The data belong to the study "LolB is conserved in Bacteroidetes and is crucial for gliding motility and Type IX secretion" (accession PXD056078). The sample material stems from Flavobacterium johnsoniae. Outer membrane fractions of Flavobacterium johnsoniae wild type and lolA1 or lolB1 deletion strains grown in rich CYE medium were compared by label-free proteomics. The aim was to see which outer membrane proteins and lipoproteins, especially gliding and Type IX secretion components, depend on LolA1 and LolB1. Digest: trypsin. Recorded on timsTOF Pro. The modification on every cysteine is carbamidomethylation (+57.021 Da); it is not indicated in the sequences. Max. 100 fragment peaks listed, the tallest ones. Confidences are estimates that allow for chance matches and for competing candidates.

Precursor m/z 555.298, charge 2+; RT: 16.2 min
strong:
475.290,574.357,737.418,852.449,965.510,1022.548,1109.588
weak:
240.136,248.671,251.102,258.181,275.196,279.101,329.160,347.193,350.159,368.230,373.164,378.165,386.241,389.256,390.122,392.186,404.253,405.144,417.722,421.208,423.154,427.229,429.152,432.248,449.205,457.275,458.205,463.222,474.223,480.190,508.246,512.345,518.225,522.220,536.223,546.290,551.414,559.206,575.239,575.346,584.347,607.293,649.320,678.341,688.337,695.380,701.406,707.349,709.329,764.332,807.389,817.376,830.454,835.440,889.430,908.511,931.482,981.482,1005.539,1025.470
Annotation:
404.253 → y3
475.290 → y4
574.357 → y5
737.418 → y6
852.449 → y7
1022.548 → y9
258.181 → y2-17
386.241 → y3-18
457.275 → y4-18
417.722 → y7-18^2
1005.539 → y9-17
240.136 → b3-18
518.225 → b5-18
688.337 → b7-18
817.376 → b8-18
546.290 → precursor-18^2
1109.588 → precursor
378.165 → int. DYV
449.205 → int. GIDY
463.222 → int. YVAE
Possible identities:
  SGIDYVAEKK, probability 99%
Molecular formula: C49H80N12O17
Intensity explained: 67%
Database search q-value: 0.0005
Organism: Flavobacterium johnsoniae